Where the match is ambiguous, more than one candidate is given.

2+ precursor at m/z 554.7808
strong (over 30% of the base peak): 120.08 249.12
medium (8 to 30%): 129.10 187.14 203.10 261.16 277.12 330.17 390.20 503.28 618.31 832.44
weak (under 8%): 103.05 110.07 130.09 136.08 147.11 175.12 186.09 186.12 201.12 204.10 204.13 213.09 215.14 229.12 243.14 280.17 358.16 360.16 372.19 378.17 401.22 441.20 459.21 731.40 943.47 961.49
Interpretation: FETIDLEGGK 99%
Modified residues: none
Chemical formula: C49H77N11O18
Calculated mass: 1107.5448 Da
Precursor error: +2.0 ppm
Matched intensity: 88%
Cleavages seen: 9 of 9
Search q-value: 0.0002
Order not fixed by the main ion series: none
Marked peaks:
- 120.08: F immonium
- 249.12: a2
- 261.16: y3
- 832.44: y8
- 618.31: y6
- 277.12: b2
- 390.20: y4
- 503.28: y5
- 330.17: internal TID
- 187.14: internal TI-28
- 129.10: y1-18
- 731.40: y7
- 201.12: internal ID-28
- 372.19: y4-18
- 229.12: internal ID
- 204.13: y2
- 961.49: y9
- 147.11: y1
- 215.14: internal TI
- 943.47: y9-18
- 360.16: b3-18
- 130.09: y1-17
- 378.17: b3
- 243.14: internal LE
- 186.12: y2-18
- 358.16: internal DLE
- 459.21: internal ETID

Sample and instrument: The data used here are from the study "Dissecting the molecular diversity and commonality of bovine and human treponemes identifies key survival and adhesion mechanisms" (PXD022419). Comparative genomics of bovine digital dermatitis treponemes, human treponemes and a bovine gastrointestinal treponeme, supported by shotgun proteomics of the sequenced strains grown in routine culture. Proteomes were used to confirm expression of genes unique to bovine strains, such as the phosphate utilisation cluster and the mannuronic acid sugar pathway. Conditions of this sample: organism: Treponema pedis; material: cell pellet. Proteins were proteolysed with trypsin. Mass spectrometer: Q Exactive.